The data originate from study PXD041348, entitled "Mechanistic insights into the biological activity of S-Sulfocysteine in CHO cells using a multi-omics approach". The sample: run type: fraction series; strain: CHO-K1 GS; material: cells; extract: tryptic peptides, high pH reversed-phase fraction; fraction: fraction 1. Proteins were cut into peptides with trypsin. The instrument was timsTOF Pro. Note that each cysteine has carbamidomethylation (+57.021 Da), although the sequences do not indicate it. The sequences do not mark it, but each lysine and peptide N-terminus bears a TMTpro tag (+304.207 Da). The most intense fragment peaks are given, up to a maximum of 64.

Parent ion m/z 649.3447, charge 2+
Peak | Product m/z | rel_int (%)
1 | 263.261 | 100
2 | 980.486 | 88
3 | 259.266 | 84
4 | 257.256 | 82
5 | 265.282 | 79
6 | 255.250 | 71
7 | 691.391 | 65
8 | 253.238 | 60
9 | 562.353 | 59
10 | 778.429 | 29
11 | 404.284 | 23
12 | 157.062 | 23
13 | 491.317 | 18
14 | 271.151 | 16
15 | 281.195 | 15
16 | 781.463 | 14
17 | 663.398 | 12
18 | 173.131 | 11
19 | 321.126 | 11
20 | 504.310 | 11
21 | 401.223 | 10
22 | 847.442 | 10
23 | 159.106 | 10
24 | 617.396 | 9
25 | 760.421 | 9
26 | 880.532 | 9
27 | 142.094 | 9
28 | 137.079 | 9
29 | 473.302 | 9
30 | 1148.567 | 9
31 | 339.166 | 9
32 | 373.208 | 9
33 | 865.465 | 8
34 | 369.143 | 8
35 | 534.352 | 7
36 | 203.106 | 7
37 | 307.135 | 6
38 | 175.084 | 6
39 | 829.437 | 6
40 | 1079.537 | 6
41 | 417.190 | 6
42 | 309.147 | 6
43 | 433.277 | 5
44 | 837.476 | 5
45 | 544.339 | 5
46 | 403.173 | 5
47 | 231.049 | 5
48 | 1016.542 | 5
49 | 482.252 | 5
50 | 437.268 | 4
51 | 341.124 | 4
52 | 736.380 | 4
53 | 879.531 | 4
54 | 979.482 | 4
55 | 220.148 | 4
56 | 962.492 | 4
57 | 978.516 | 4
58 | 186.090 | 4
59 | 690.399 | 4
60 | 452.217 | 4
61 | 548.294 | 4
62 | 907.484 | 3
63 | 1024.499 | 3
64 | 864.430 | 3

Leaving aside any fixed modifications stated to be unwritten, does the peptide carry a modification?
Modifications to report: none.

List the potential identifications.
- VSAESSDVSL | 0.99

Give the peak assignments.
b(1) 404.284, b(2)-H2O 473.302, b(2) 491.317, a(3) 534.352, b(3)-H2O 544.339, b(3) 562.353, a(4) 663.398, b(4) 691.391, b(5)-H2O 760.421, b(5) 778.429, b(6)-H2O 847.442, b(6) 865.465, b(7) 980.486, b(9)-H2O 1148.567